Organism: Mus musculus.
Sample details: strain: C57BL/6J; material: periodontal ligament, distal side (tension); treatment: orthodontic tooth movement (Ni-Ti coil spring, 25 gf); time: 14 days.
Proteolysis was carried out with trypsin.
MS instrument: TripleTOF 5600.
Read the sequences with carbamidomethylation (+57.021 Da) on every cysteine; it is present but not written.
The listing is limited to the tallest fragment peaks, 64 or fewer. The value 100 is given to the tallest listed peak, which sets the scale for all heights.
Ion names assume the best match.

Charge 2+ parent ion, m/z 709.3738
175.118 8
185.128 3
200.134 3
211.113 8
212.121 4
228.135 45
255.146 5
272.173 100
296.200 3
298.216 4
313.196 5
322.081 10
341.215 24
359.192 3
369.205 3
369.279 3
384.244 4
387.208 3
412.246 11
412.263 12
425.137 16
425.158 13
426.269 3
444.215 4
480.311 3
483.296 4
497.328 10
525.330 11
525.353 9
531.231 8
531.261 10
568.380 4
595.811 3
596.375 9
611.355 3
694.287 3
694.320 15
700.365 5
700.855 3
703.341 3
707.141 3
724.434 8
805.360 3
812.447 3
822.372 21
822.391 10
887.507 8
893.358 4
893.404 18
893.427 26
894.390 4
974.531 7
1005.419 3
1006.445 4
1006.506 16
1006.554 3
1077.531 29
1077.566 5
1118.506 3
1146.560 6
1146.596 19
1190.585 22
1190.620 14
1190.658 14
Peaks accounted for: 175.118 [y1], 272.173 [y2], 444.215 [y4], 531.261 [y5], 694.320 [y6], 822.372 [y7], 893.404 [y8], 1006.506 [y9], 1077.531 [y10], 1190.620 [y11], 595.811 [y11 2+], 228.135 [b2], 341.215 [b3], 412.263 [b4], 525.330 [b5], 596.375 [b6], 724.434 [b7], 887.507 [b8], 974.531 [b9], 1146.596 [b11], 255.146 [y2-NH3], 805.360 [y7-NH3], 568.380 [a6], 700.365 [precursor-H2O 2+], 700.855 [precursor-NH3 2+], 185.128 [internal IA], 426.269 [internal QIAL]
Top hit: VQIALAQYSGDPR (prob. 99%)
Error: -2.2 ppm
Intensity explained: 62%
Backbone bonds with an ion: 10 of 12
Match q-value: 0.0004
Protein's organism: Mus musculus